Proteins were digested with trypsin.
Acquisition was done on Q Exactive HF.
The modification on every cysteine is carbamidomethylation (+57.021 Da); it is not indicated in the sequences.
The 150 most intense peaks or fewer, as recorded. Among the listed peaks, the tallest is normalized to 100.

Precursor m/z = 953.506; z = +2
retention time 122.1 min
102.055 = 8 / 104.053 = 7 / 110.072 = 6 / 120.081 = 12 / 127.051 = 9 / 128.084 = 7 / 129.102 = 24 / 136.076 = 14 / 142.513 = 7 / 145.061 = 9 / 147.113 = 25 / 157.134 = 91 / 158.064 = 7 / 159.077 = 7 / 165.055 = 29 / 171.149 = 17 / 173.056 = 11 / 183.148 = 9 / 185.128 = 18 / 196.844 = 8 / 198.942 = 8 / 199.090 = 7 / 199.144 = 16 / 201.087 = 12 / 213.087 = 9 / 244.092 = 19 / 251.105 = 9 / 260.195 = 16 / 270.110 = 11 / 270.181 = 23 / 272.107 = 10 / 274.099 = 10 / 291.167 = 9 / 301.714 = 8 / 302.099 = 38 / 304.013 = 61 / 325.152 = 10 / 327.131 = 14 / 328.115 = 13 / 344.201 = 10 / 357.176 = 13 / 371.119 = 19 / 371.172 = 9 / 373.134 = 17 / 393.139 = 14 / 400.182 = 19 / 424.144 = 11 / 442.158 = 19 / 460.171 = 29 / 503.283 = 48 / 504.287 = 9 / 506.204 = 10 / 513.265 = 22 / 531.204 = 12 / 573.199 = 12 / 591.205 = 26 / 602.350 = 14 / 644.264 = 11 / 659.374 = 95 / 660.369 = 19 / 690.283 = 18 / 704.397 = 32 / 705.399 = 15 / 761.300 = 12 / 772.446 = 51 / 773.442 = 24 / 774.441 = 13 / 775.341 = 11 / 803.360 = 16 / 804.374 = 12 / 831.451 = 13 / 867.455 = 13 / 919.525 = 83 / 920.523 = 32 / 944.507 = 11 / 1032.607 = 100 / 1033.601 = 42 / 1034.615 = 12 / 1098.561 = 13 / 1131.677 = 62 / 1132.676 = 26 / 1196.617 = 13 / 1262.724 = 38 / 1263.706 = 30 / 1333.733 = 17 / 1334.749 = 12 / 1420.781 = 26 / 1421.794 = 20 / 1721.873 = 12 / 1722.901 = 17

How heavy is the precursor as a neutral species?
1904.997 Da = 2 × (m/z − 1.00728).

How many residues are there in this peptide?
18 residues in total.

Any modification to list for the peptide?
Yes; deamidation on N3.

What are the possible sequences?
1. AIN[Deamidated]GESAMVLFIGVNEIK [high, 98%]

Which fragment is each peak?
102.06 Imm-E, 104.05 Imm-M, 120.08 Imm-F, 129.10 y1-H2O, 145.06 int(N[Deamidated]G-CO), 147.11 y1, 157.13 a2, 159.08 int(SA), 173.06 int(N[Deamidated]G), 185.13 b2, 244.09 int(NE), 260.20 y2, 270.18 int(IGV), 302.10 int(N[Deamidated]GE), 344.20 int(MVL), 357.18 b4, 400.18 int(GVNE), 503.28 y4, 504.29 y4+i, 602.35 y5, 659.37 y6, 772.45 y7, 919.53 y8, 920.52 y8+i, 944.51 precursor-H2O²⁺, 1032.61 y9, 1131.68 y10, 1132.68 y10+i, 1262.72 y11, 1420.78 y13, 1421.79 y13+i, 1721.87 y16

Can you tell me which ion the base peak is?
m/z 1032.607: y9, the last 9 residues (LFIGVNEIK), charge 1+.

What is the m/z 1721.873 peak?
Ion y16 is the peak at m/z 1721.873: the last 16 residues (NGESAMVLFIGVNEIK), charge 1+.

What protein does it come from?
Recombination endonuclease VII (HCBAA847_2197, A0AAI8MQW9), residues 28 to 45.

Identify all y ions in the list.
y1, y2, y4, y5, y6, y7, y8, y9, y10, y11, y13 and y16.